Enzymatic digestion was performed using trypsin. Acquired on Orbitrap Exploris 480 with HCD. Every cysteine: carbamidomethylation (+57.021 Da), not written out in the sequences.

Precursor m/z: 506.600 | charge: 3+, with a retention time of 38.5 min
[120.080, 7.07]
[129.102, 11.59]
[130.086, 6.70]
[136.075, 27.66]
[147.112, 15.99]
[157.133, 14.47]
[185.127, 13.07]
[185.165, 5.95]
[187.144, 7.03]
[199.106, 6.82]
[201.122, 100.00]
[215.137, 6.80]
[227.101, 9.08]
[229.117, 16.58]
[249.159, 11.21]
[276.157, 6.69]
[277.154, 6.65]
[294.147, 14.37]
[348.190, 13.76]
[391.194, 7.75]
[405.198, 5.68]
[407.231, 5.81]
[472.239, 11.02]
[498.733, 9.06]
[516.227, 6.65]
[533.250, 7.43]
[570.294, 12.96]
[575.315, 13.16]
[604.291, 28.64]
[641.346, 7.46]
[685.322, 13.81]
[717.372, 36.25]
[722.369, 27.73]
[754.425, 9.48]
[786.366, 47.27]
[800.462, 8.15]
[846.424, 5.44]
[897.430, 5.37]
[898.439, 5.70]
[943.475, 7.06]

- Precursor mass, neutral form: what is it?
  Computed: 1516.778 Da. Method: (m/z − 1.00728) × 3.

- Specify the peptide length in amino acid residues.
  Its length is 13 residues.

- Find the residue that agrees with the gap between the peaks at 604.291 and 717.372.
  The observed gap, 113.081, agrees with the residue mass of leucine or isoleucine (L/I), 113.084.

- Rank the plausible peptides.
  LAYINPELAQEEK, near certain

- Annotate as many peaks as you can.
  m/z 147.112: y1
m/z 276.157: y2
m/z 405.198: y3
m/z 533.250: y4
m/z 604.291: y5
m/z 717.372: y6
m/z 846.424: y7
m/z 943.475: y8
m/z 472.239: y8(2+)
m/z 185.127: b2
m/z 348.190: b3
m/z 575.315: b5
m/z 129.102: y1-H2O
m/z 130.086: y1-NH3
m/z 516.227: y4-NH3
m/z 157.133: a2
m/z 391.194: int YIN
m/z 136.075: imm(Y)

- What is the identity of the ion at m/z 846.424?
  The signal at m/z 846.424 is annotated y7: the last 7 residues (ELAQEEK), charge 1+.

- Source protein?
  Stress-induced-phosphoprotein 1 (sti-1, O16259), residues 132 to 144.

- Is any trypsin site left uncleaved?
  Zero.

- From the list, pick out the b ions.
  b2, b3 and b5.